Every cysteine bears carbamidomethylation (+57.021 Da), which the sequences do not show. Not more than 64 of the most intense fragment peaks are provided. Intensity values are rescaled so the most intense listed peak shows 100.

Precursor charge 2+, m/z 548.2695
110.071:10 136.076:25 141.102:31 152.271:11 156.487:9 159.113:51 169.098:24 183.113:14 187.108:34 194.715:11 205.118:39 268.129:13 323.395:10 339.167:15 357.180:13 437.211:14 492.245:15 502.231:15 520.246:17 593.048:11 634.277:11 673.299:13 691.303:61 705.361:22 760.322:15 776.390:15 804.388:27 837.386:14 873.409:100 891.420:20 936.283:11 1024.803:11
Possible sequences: {"APSTYGGGLSVS": "confident"}
Modifications: none | Formula: C47H74N12O18 | Precursor mass error: +0.0 ppm | Bonds covered: 7 of 11 | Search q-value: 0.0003 | Observed mass: 1094.524 Da | Specificity: one end was not made by the enzyme | Stretches of unproven order: A1-P2, S3-T4, V11-S12
Ion assignments:
b10-H2O+ 873.409
b8+ 691.303
y2+ 205.118
y2-H2O+ 187.108
a2+ 141.102
b9+ 804.388
imm. Y 136.076
b2+ 169.098
b10+ 891.420
b5+ 520.246
b5-H2O+ 502.231
a5+ 492.245
a9+ 776.390
b4-H2O+ 339.167
b8-H2O+ 673.299
b4+ 357.180
b7+ 634.277

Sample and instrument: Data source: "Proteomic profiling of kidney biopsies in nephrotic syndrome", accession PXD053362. The material is from Homo sapiens. The sample: material: laser-microdissected kidney biopsy tissue (FFPE); clinical group: idiopathic nephrotic syndrome. For digestion, trypsin was used. The fragmentation method was HCD, and the measurements were made on Orbitrap Exploris 480.